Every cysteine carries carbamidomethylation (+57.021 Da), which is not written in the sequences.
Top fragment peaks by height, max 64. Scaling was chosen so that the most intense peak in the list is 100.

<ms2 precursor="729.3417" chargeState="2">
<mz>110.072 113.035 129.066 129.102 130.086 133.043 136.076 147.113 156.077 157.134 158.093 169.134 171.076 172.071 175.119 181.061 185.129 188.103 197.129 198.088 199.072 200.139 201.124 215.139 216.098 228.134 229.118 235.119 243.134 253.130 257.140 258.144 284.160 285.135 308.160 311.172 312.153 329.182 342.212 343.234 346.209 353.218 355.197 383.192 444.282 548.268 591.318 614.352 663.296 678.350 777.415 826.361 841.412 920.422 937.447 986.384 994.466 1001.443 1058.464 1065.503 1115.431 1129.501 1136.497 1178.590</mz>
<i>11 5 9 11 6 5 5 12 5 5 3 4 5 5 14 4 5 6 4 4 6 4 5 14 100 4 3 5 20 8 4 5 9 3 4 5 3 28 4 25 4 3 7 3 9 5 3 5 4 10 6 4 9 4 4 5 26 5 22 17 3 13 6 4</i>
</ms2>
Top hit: TNLAGCYSM[Oxidation]TPVK
Match confidence: 99%
Error: -0.1 ppm
Share of listed intensity explained: 68%
Backbone bonds with an ion: 10 of 12
Ions assigned: 147.11 (y1), 343.23 (y3), 444.28 (y4), 591.32 (y5), 678.35 (y6), 841.41 (y7), 1001.44 (y8), 1058.46 (y9), 1129.50 (y10), 216.10 (b2), 329.18 (b3), 129.10 (y1-18), 130.09 (y1-17), 614.35 (y6-64), 777.42 (y7-64), 937.45 (y8-64), 994.47 (y9-64), 1065.50 (y10-64), 1178.59 (y11-64), 198.09 (b2-18), 199.07 (b2-17), 311.17 (b3-18), 312.15 (b3-17), 383.19 (b4-17), 188.10 (a2), 129.07 (internal AG), 157.13 (internal LA-28), 169.13 (internal PV-28), 185.13 (internal LA), 197.13 (internal PV), 200.14 (internal NL-28), 228.13 (internal NL), 133.04 (immonium C(cam)), 136.08 (immonium Y)

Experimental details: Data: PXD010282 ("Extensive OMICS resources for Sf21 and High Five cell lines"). The study covers Spodoptera frugiperda and Trichoplusia ni. Sample details: strain: Sf21; material: cells; extract: tryptic peptides, high pH reversed-phase prefractionated; method: MaxQuant Andromeda peak list, HCD FTMS. Digestion enzyme: trypsin. The peak lists were processed by MaxQuant, which moves fragments of known charge to their 1+ m/z.